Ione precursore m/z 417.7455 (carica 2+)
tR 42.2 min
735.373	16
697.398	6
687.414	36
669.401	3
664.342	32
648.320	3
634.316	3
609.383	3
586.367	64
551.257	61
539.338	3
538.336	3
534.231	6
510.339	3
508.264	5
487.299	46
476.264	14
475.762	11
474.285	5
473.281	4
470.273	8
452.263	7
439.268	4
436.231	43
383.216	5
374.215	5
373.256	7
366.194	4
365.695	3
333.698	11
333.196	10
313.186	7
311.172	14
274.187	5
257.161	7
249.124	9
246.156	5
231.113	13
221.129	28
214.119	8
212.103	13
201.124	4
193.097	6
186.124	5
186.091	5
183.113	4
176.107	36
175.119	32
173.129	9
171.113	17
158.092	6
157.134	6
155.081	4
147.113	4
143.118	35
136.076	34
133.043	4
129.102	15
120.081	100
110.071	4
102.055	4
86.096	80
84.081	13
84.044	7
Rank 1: FTVNVVR (confident)
PTMs: none
Calculated mass: 833.4759 Da
Error: +0.6 ppm
Backbone bonds with an ion: 6 of 6
Residues the ladder does not order: none
Explained peaks:
120.081,imm(F)
158.092,y1-NH3+
175.119,y1+
221.129,a2+
231.113,b2-H2O+
249.124,b2+
257.161,y2-NH3+
274.187,y2+
313.186,internal VNV
373.256,y3+
470.273,y4-NH3+
487.299,y4+
586.367,y5+
669.401,y6-H2O+
687.414,y6+

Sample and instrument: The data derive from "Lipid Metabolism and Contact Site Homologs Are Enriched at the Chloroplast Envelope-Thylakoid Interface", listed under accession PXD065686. The biological material was derived from Lathyrus oleraceus. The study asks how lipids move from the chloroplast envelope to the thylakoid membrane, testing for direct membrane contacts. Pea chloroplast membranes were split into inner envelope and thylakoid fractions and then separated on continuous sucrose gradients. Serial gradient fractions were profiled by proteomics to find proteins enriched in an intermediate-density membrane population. Recorded for this sample: material: chloroplast membrane fraction; extract: sucrose gradient membrane fraction, in-gel tryptic digest. Digestion: trypsin. Acquisition instrument: Orbitrap Eclipse.